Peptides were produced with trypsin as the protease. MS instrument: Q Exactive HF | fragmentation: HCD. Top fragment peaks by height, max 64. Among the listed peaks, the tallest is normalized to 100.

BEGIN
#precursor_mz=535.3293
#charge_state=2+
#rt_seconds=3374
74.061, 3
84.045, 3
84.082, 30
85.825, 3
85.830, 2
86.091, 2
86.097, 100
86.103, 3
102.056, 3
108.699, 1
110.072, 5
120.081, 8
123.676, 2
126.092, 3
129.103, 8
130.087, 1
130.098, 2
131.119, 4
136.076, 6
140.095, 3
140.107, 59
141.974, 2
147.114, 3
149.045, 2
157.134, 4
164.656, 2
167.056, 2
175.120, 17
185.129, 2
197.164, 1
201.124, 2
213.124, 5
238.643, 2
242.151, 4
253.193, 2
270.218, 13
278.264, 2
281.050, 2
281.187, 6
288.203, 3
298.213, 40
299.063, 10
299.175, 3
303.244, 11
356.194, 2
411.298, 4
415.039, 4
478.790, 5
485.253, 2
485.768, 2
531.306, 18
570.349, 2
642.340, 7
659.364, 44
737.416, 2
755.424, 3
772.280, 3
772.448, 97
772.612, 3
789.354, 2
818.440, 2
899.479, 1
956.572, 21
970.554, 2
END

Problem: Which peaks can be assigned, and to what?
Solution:
m/z 84.045: immonium Q-NH3
m/z 86.097: immonium L/I
m/z 175.120: y1
m/z 242.151: internal IQ
m/z 270.218: a2
m/z 281.187: b2-NH3
m/z 288.203: y2
m/z 298.213: b2
m/z 411.298: b3
m/z 478.790: y7++
m/z 485.253: internal IQGW
m/z 531.306: y4
m/z 642.340: y5-NH3
m/z 659.364: y5
m/z 755.424: y6-NH3
m/z 772.448: y6
m/z 956.572: y7

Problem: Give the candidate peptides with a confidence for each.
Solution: IK[+56.0262]IQGWIR, probability 90%